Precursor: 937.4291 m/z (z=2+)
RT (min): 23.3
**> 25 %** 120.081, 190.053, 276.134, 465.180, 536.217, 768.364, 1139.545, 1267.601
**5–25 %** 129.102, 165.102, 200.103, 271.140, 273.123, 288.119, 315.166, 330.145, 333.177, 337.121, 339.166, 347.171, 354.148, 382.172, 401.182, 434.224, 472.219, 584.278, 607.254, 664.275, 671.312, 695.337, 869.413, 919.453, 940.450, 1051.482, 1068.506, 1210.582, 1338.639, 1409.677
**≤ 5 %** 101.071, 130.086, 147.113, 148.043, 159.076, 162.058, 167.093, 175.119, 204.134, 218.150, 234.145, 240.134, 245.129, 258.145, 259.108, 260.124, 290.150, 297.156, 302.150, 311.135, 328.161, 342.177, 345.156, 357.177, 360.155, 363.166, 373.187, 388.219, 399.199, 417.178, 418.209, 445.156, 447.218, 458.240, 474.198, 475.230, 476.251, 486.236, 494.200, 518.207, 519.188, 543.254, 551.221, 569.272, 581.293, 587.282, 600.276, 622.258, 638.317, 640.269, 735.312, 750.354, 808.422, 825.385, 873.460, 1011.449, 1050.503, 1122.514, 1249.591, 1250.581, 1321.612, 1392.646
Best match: [+42.0106]-M[+15.9949]FQAAGAAQATPSHDAKGG 0.99
Chemical formula: C78H120N24O28S; From protein: LIM domain-containing protein 2 (LIMD2, Q9BT23); Residues: 1-19
Peak identities:
447.22	y5
584.28	y6 +H
671.31	y7 +S
768.36	y8 +P
869.41	y9 +T
940.45	y10 +A
1068.51	y11 +Q
1139.55	y12 +A
1210.58	y13 +A
1267.60	y14 +G
1338.64	y15 +A
1409.68	y16 +A
190.05	b1 +[+42.0106]-M[+15.9949]
337.12	b2 +F
465.18	b3 +Q
536.22	b4 +A
607.25	b5 +A
664.28	b6 +G
735.31	b7 +A
315.17	y4-17
750.35	y8-18
1050.50	y11-18
1051.48	y11-17
1122.51	y12-17
1249.59	y14-18
1250.58	y14-17
1321.61	y15-17
1392.65	y16-17
273.12	b2-64
401.18	b3-64
472.22	b4-64
518.21	b4-18
519.19	b4-17
543.25	b5-64
600.28	b6-64
162.06	a1
200.10	internal QA
271.14	internal QAA
276.13	internal FQ
328.16	internal QAAG
342.18	internal AAQA
347.17	internal FQA
357.18	internal ATPS
418.21	internal FQAA
101.07	Imm-Q
120.08	Imm-F

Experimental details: The sample was prepared from Homo sapiens. Spectra were acquired by HCD fragmentation.